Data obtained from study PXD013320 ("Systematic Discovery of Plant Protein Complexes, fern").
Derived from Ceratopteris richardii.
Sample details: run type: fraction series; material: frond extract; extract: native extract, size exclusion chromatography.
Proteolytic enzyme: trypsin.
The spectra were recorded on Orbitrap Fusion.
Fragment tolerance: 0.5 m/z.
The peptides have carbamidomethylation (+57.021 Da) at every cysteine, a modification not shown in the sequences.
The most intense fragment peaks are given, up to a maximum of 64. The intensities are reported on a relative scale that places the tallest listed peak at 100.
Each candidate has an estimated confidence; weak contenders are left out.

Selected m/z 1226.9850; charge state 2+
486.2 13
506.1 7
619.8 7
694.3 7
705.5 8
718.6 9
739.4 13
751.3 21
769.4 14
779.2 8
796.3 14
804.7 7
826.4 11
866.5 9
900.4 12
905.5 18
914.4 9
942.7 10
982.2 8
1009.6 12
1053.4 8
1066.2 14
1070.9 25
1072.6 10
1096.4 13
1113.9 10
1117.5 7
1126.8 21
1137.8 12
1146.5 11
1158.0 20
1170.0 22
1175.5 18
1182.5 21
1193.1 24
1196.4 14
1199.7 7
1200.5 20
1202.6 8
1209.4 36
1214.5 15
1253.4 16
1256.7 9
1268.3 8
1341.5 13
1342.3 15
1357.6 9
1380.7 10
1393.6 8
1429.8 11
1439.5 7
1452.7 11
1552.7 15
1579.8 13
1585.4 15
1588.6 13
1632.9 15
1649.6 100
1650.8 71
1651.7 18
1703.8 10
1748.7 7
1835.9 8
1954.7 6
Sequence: GQDSDDSVPNQVDDDDGNEEFR (confidence 90%)
Modified residues: none
Calculated monoisotopic mass: 2451.9535 Da
Matched intensity: 29%
Backbone bonds with an ion: 8 of 21
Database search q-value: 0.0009
Protein: Uncharacterized protein (KP509_13G065300, A0A8T2TIM0)
Residues: 53-74
Species: Ceratopteris richardii
Residues whose order the peaks leave open: G1-D6, N10-D13, N18-R22
Annotation: 486.2 b5-NH3; 694.3 y5; 705.5 b7; 751.3 y6; 866.5 y7; 1096.4 y9; 1357.6 b13; 1552.7 y13; 1649.6 y14; 1650.8 y14 iso1; 1748.7 y15; 1835.9 y16